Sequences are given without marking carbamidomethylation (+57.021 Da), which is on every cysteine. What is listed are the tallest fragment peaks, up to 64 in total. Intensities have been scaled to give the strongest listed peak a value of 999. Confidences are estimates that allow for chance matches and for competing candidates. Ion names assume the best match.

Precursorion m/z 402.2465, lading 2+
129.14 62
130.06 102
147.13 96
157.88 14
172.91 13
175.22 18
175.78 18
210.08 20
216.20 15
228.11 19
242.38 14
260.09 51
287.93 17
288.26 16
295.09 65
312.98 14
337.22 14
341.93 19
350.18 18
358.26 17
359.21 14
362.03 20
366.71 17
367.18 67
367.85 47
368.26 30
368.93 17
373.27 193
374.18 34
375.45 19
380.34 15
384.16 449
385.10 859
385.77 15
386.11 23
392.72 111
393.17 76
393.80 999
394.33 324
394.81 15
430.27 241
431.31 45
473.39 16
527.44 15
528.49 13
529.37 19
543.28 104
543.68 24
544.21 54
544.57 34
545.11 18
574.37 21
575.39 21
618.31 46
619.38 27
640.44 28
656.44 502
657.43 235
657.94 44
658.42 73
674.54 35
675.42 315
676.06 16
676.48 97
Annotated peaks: 147.13: y1+ +K; 675.42: y6+; 260.09: b2+ +KM; 373.27: b3+ +L; 430.27: b4+ +G; 543.28: b5+ +L; 129.14: y1-H2O+; 130.06: y1-NH3+; 640.44: b6-NH3+
Likeliest peptide: KMLGLNK 99%
Modifications: none; Bonds covered: 6 of 6; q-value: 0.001; Neutral mass: 802.478 Da

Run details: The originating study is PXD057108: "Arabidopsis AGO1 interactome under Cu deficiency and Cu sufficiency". The sample was prepared from Arabidopsis thaliana. Sample conditions: strain: Col-0; material: seedlings; time: 12 days growth; extract: Strep-Tactin affinity purification of TST-AGO1 complexes. The sample was digested using trypsin. Precursors were fragmented using CID; instrument: Orbitrap Fusion. Expect fragment mass errors of up to 0.5 m/z.